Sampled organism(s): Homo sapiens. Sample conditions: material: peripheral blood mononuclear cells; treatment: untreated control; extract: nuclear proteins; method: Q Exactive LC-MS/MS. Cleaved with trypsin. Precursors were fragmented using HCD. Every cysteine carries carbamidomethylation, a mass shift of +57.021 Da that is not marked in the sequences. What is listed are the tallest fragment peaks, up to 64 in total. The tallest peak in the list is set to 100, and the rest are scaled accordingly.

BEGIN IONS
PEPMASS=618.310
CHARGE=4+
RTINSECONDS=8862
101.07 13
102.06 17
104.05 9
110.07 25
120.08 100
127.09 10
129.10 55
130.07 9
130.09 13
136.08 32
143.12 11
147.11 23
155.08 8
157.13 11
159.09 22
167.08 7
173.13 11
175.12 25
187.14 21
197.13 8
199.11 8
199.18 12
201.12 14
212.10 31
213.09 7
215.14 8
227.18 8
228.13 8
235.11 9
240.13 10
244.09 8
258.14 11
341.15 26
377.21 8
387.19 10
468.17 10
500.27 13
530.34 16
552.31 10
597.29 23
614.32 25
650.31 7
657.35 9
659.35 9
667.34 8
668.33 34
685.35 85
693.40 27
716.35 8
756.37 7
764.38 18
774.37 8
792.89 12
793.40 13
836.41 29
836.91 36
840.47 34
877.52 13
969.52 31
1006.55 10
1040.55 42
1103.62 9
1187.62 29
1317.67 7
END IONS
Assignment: KEELNAISGPN(+0.98)EFAEFYNRLK, 65%; else KEELNAISGPNEFAEFYNRLK selected as M+1, 30%
Identified fragments (best match):
147.11 y1
530.34 y4
693.40 y5
840.47 y6
969.52 y7
1040.55 y8
1187.62 y9
716.35 y11 2+
836.91 y14 2+
258.14 b2
387.19 b3
500.27 b4
614.32 b5
685.35 b6
129.10 y1-H2O
130.09 y1-NH3
756.37 y12-NH3 2+
240.13 b2-H2O
597.29 b5-NH3
667.34 b6-H2O
668.33 b6-NH3
657.35 a6
127.09 internal-GP-CO
155.08 internal-GP
173.13 internal-IS-CO
201.12 internal-IS
213.09 internal-PN(+0.98)
228.13 internal-LN
102.06 Imm-E
120.08 Imm-F
136.08 Imm-Y